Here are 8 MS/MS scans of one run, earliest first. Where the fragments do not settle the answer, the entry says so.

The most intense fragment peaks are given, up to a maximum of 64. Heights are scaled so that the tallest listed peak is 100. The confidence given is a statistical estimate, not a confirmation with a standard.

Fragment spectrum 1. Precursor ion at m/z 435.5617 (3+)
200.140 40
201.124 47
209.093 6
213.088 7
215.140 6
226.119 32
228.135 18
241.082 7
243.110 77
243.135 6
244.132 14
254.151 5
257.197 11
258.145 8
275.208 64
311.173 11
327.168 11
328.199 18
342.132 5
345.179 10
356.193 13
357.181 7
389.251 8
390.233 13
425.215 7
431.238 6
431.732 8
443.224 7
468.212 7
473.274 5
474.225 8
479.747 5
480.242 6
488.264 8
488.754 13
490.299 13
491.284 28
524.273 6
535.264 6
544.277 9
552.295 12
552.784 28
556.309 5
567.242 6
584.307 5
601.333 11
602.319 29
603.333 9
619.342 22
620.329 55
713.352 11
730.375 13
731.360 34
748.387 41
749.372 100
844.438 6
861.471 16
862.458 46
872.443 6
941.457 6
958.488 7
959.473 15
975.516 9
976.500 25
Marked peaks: 200.140 -> NL-CO internal, 201.124 -> b2, 215.140 -> LE-CO internal, 228.135 -> NL internal, 243.110 -> GAN internal, 243.135 -> LE internal, 244.132 -> N(deam)K internal, 257.197 -> y2-H2O, 258.145 -> b3, 275.208 -> y2, 311.173 -> b4-H2O, 327.168 -> TN(deam)K-H2O internal, 345.179 -> TN(deam)K internal, 356.193 -> GANL internal, 357.181 -> NLE internal, 390.233 -> y3, 425.215 -> b5-H2O, 431.732 -> y7^2, 443.224 -> b5, 473.274 -> y4-H2O, 474.225 -> ETN(deam)K internal, 479.747 -> y8-H2O^2, 480.242 -> y8-NH3^2, 488.754 -> y8^2, 491.284 -> y4, 524.273 -> y9^2, 544.277 -> y10-NH3^2, 552.784 -> y10^2, 556.309 -> b6, 602.319 -> y11^2, 620.329 -> y5, 731.360 -> y6-H2O, 749.372 -> y6, 844.438 -> y7-H2O, 862.458 -> y7, 958.488 -> y8-H2O, 959.473 -> y8-NH3, 976.500 -> y8
Top hit: TVGANLEETN(deam)KK
Confidence in the match: moderate
Alternatives: TVGAN(deam)LEETNKK - very weak

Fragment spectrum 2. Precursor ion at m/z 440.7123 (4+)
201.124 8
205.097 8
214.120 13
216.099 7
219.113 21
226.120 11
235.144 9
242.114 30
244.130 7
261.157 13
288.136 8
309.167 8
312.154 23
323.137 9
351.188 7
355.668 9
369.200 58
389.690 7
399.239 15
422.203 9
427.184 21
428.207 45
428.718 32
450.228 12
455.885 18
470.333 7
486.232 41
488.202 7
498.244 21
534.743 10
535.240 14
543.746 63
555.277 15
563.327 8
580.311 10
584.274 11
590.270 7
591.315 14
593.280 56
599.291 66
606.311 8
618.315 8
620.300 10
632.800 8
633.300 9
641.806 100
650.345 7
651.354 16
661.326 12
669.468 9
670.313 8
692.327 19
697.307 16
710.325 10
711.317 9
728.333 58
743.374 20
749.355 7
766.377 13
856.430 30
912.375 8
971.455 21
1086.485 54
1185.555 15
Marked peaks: 205.097 -> FG internal, 219.113 -> b2, 244.130 -> DK internal, 312.154 -> PVD internal, 351.188 -> y2-H2O, 355.668 -> y5-H2O^2, 369.200 -> y2, 427.184 -> PVDD internal, 428.207 -> y10^3, 428.718 -> y6^2, 486.232 -> y7^2, 488.202 -> DDKE internal, 498.244 -> y3, 534.743 -> y8-H2O^2, 543.746 -> y8^2, 555.277 -> PVDDK internal, 584.274 -> y9-H2O^2, 593.280 -> y9^2, 599.291 -> y4, 632.800 -> y10-H2O^2, 633.300 -> y10-H2O^2 iso1, 641.806 -> y10^2, 692.327 -> y11^2, 710.325 -> y5-H2O, 728.333 -> y5, 856.430 -> y6, 971.455 -> y7, 1086.485 -> y8, 1185.555 -> y9
Top hit: AFGTTPVDDKETEH(cam)R
Confidence in the match: moderate

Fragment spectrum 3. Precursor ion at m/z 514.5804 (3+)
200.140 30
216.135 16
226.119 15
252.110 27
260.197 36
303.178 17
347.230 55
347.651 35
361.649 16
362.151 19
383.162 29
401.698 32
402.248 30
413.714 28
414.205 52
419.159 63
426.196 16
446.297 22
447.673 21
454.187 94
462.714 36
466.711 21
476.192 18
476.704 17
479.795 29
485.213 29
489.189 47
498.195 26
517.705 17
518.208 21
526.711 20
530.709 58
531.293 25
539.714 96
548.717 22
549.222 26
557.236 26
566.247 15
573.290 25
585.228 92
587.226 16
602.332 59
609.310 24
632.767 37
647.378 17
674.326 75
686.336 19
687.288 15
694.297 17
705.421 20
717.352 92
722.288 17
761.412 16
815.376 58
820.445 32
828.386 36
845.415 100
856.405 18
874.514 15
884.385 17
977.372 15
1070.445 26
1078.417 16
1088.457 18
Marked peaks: 252.110 -> b2, 260.197 -> y2, 347.230 -> y3, 361.649 -> b6^2, 419.159 -> b7^2, 446.297 -> y4, 447.673 -> b8^2, 454.187 -> b4, 489.189 -> b9-H2O^2, 498.195 -> b9^2, 539.714 -> b10-H2O^2, 548.717 -> b10^2, 549.222 -> b10^2 iso1, 557.236 -> a5, 585.228 -> b5, 632.767 -> b12-H2O^2, 694.297 -> a6, 705.421 -> y7, 722.288 -> b6, 820.445 -> y8, 977.372 -> b9-H2O, 1078.417 -> b10-H2O
Top hit: GH(cam)MAMHDGTTVSLK
Confidence in the match: very weak
Alternatives: (cam)-GHMAMHDGTTVSLK - very weak; GHM(cam)AMHDGTTVSLK - very weak

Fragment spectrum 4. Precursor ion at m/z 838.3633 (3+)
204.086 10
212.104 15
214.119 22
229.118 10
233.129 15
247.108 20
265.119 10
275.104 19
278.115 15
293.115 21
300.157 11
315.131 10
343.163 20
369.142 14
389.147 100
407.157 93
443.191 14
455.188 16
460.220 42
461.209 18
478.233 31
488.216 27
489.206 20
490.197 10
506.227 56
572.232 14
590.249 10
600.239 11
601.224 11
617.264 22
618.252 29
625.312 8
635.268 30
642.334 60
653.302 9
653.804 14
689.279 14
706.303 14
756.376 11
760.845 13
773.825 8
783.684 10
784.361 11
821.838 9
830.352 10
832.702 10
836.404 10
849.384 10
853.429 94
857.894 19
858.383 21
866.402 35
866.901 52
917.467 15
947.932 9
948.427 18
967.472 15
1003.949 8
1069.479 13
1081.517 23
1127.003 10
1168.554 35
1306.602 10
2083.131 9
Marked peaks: 233.129 -> a2, 455.188 -> PN(deam)NQ internal, 490.197 -> b4, 600.239 -> b5-H2O, 601.224 -> b5-NH3, 618.252 -> b5, 625.312 -> y5-NH3, 642.334 -> y5, 653.302 -> y11^2, 756.376 -> y6, 760.845 -> y13^2, 773.825 -> b13^2, 821.838 -> b14-H2O^2, 832.702 -> precursor-NH3^3, 836.404 -> y7-NH3, 853.429 -> y7, 857.894 -> y15-H2O^2, 858.383 -> y15-NH3^2, 866.901 -> y15^2, 948.427 -> y16^2, 967.472 -> y8, 1003.949 -> y17-NH3^2, 1069.479 -> y18^2, 1081.517 -> y9, 1127.003 -> y19^2, 1168.554 -> y10
Top hit: YPN(deam)NQYPN(deam)SQHSNNPNPNQQR
Confidence in the match: moderate
Alternatives: YPNN(deam)QYPN(deam)SQHSNNPNPNQQR - very weak
Protein match: EGF-like domain-containing protein (LOC113523011, A0A6J3C0D9); Taxon: Galleria mellonella

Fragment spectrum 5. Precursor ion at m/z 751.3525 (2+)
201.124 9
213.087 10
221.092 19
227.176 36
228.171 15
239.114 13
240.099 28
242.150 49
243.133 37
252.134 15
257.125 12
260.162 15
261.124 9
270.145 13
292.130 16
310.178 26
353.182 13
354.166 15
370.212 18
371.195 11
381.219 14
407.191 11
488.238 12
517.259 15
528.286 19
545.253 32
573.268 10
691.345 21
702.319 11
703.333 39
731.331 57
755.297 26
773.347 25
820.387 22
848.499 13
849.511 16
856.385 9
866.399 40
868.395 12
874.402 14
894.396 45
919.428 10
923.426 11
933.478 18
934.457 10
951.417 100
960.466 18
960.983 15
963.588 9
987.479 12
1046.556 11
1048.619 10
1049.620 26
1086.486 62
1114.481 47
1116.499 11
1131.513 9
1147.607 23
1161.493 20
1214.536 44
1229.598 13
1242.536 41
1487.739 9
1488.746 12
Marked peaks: 242.150 -> y2-H2O, 243.133 -> y2-NH3, 260.162 -> y2, 370.212 -> y3-H2O, 371.195 -> y3-NH3, 517.259 -> a5, 545.253 -> b5, 703.333 -> a6, 731.331 -> b6, 866.399 -> a7, 894.396 -> b7, 923.426 -> a8, 951.417 -> b8, 1086.486 -> a9, 1114.481 -> b9, 1242.536 -> b10
Top hit: RGEAMWYGYQQL
Confidence in the match: very strong
Mods: none; Molecular formula: C68H96N18O19S; Calculated mass: 1500.6820 Da; Error: +5.6 ppm; Share of listed intensity explained: 45%; Protein match: Basic juvenile hormone-suppressible protein 1 (LOC113509921, A0A6J1WF64); Taxon: Galleria mellonella

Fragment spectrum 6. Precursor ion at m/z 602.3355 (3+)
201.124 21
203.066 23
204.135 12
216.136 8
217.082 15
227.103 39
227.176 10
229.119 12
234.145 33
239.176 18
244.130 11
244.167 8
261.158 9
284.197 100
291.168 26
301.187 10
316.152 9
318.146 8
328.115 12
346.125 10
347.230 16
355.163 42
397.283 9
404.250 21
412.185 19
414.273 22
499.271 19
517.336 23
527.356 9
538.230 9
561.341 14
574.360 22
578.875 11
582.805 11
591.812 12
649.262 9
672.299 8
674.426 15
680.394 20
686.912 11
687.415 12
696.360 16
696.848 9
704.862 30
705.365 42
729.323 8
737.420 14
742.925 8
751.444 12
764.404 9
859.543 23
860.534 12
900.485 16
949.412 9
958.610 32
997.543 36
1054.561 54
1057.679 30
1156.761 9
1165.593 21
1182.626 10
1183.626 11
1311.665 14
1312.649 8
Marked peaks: no ion series assigned
Top hit: unknown

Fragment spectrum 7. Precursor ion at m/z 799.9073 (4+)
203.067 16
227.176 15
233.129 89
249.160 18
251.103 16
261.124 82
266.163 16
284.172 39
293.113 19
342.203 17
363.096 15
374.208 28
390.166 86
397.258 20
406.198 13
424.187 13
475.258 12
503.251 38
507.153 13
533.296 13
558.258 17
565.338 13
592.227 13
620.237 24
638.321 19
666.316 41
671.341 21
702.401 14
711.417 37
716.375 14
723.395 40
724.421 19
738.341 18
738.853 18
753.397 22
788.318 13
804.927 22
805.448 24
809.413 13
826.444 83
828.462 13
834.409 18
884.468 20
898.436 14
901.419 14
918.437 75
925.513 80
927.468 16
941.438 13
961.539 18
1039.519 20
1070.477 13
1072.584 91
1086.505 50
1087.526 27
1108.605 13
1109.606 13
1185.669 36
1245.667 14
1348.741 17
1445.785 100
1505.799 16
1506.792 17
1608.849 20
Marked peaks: 203.067 -> b2, 227.176 -> IL internal, 233.129 -> PY-CO internal, 261.124 -> PY internal, 266.163 -> y2-H2O, 284.172 -> y2, 293.113 -> YE internal, 363.096 -> b3, 374.208 -> IYP internal, 390.166 -> PYE internal, 397.258 -> y3, 406.198 -> YEI internal, 424.187 -> YPY internal, 475.258 -> LFVD internal, 503.251 -> PYEI internal, 507.153 -> b5, 558.258 -> PAPYE internal, 620.237 -> b6, 666.316 -> PYEIY internal, 671.341 -> PAPYEI internal, 711.417 -> y6, 723.395 -> y12^2, 738.341 -> b13^2, 804.927 -> y13^2, 809.413 -> y7-NH3, 826.444 -> y7, 901.419 -> b8-NH3, 918.437 -> b8, 925.513 -> y8, 1072.584 -> y9, 1185.669 -> y10, 1348.741 -> y11, 1445.785 -> y12, 1608.849 -> y13
Top hit: SDC(cam)SGIK(cam)IPAPYEIYPYLFVDSNILHK
Confidence in the match: moderate

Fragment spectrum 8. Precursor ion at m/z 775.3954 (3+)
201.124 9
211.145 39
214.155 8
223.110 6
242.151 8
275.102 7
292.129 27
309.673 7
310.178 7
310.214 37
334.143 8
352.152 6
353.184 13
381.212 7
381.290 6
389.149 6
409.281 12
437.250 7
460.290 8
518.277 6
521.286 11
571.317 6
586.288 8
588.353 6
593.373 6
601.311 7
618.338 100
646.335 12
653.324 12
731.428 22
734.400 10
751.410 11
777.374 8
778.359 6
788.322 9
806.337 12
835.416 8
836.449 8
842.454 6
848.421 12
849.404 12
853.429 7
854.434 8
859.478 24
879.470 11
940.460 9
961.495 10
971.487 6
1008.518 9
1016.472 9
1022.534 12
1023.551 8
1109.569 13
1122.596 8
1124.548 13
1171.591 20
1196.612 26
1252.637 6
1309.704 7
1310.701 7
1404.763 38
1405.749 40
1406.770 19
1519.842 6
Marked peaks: 214.155 -> a2, 242.151 -> b2, 353.184 -> b3-NH3, 381.212 -> y3, 518.277 -> y4, 646.335 -> y6, 777.374 -> y7, 848.421 -> y8, 853.429 -> b8-H2O, 854.434 -> b8-H2O iso1, 940.460 -> b9-H2O, 961.495 -> y9, 1124.548 -> y10, 1252.637 -> y11
Top hit: QIQMEVAASLQYLAMGAHFSK selected as M+1
Confidence in the match: strong
Mods: none; Molecular formula: C103H163N27O30S2; Calculated mass: 2322.1501 Da; Share of listed intensity explained: 15%

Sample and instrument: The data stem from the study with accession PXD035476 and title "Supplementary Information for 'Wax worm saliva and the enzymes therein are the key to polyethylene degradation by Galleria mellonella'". Sample origin: Galleria mellonella. The study asks whether wax worm (Galleria mellonella larva) saliva and its enzymes oxidize and depolymerize polyethylene. Saliva proteins were profiled by shotgun proteomics, and fractions from size exclusion and ion exchange chromatography were analysed to narrow down candidate oxidases. Saliva diluted in Tris-Cl/NaCl/DTT/glycerol buffer; tryptic peptides separated on Easy-nLC 1000 with PepMap C18 (15 cm), 60 min gradient; Q Exactive HF, data-dependent top-15 HCD, positive mode; Sequest/Proteome Discoverer search. Sample details: material: saliva; time: larva; medium: beeswax. The protein sample was treated with trypsin for digestion. What were the spectra measured on? Q Exactive HF.